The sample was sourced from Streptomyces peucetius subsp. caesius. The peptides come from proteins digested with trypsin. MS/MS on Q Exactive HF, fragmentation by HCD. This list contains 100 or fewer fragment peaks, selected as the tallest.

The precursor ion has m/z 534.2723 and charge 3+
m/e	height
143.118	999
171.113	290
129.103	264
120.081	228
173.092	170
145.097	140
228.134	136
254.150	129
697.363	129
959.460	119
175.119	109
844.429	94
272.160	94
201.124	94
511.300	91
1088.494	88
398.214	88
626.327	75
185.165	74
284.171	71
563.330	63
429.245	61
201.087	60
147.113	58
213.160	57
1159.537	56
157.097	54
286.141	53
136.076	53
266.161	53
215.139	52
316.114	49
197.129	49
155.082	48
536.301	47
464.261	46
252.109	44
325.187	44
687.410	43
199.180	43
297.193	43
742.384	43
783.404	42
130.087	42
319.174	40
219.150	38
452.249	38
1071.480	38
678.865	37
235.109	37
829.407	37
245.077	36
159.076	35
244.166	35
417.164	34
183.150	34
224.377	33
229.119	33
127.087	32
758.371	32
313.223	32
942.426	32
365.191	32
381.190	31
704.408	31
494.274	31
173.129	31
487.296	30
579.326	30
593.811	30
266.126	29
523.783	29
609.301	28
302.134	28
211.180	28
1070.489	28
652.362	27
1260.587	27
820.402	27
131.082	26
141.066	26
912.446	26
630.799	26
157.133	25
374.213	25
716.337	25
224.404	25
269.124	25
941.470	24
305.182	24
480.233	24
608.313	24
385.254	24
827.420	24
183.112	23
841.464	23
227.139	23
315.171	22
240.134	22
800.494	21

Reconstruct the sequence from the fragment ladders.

With m/z 534.2723 and charge 3+, the precursor has a neutral mass of 1599.795 Da.

y series, C-terminal end first, starting from the mass of water plus a proton (19.018):
y1 147.113: +128.095 = K
y2 284.171: +137.058 = H
y3 398.214: +114.043 = N
y4 511.300: +113.086 = L/I
y5 626.327: +115.027 = D
y6 697.363: +71.036 = A
y7 844.429: +147.066 = F
y8 959.460: +115.031 = D
y9 1088.494: +129.034 = E
y10 1159.537: +71.043 = A
y11 1260.587: +101.050 = T
The last y ion falls 340.22 short of MH+, which corresponds to an unresolved gap

The b ladder begins at 1.007 (a proton) and is read from the N-terminus:
b2 171.113: +170.106 = perhaps A + V, or G + L/I (order unknown)
b3 228.134: +57.021 = G

The complement of y 1260.587 lies 113.09 from b 228.134: L/I

So far the sequence reads [170.106 Da]GLTAEDFADLNHK, with masses in place of the unread parts. L stands for leucine or isoleucine, which have the same mass.

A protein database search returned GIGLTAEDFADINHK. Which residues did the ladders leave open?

170.106 Da is GI, whose residues add up to 170.106.
Whole peptide: calculated 1599.789 Da, measured 1599.795.

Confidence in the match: 0.99
Interpreted peaks: a2 at 143.12, b2 at 171.11, y1-H2O at 129.10, immonium F at 120.08, internal-TA at 173.09, internal-TA-CO at 145.10, b3 at 228.13, internal-GLT-H2O at 254.15, y6 at 697.36, y8 at 959.46, y7 at 844.43, internal-GLT at 272.16, internal-DI-CO at 201.12, y4 at 511.30, y9 at 1088.49, y3 at 398.21, y5 at 626.33, y2 at 284.17, internal-AE at 201.09, y1 at 147.11, y10 at 1159.54, y2-H2O at 266.16, internal-LT at 215.14, internal-AED at 316.11, internal-LT-H2O at 197.13, internal-TA-H2O at 155.08, internal-NH at 252.11, y1-NH3 at 130.09, y9-NH3 at 1071.48, internal-ED at 245.08, internal-TAED at 417.16, internal-DI at 229.12, y8-NH3 at 942.43, internal-INH at 365.19, y3-NH3 at 381.19, y4-NH3 at 494.27, y5-NH3 at 609.30, internal-TAE at 302.13, y9-H2O at 1070.49, y11 at 1260.59, y11^2 at 630.80, y8^2 at 480.23, y5-H2O at 608.31